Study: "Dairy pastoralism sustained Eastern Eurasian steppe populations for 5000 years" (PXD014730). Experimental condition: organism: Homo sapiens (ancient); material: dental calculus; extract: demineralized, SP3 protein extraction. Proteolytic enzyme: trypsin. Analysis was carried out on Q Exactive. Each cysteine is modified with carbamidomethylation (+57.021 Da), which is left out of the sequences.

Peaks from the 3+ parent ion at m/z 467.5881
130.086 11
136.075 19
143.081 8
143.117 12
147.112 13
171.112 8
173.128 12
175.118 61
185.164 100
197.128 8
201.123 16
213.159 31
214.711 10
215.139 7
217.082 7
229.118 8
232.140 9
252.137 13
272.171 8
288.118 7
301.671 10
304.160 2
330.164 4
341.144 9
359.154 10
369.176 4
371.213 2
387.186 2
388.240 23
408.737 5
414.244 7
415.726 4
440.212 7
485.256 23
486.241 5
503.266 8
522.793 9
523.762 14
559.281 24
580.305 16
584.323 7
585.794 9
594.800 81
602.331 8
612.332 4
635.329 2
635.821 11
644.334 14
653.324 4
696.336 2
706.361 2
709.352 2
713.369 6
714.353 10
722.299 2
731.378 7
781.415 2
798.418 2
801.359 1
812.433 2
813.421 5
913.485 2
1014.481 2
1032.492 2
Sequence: LVAADTVEVDGRR
Probability correct: 99%
Share of listed intensity explained: 77%; Backbone bonds with an ion: 10 of 12
Fragment annotation: 143.081 internal AA; 143.117 internal VA-CO; 171.112 internal VA; 173.128 internal TV-CO; 175.118 y1; 185.164 a2; 201.123 internal TV; 213.159 b2; 217.082 internal DT; 229.118 internal VE; 252.137 y4++; 288.118 internal ADT; 301.671 y5++; 330.164 internal TVE; 359.154 internal AADT; 371.213 y3-NH3; 387.186 internal ADTV; 388.240 y3; 415.726 y7++; 485.256 y4-H2O; 486.241 y4-NH3; 503.266 y4; 523.762 y9++; 559.281 y10++; 584.323 y5-H2O; 585.794 y11-H2O++; 594.800 y11++; 602.331 y5; 635.329 y12-H2O++; 635.821 y12-NH3++; 644.334 y12++; 713.369 y6-H2O; 714.353 y6-NH3; 731.378 y6; 812.433 y7-H2O; 813.421 y7-NH3; 913.485 y8-H2O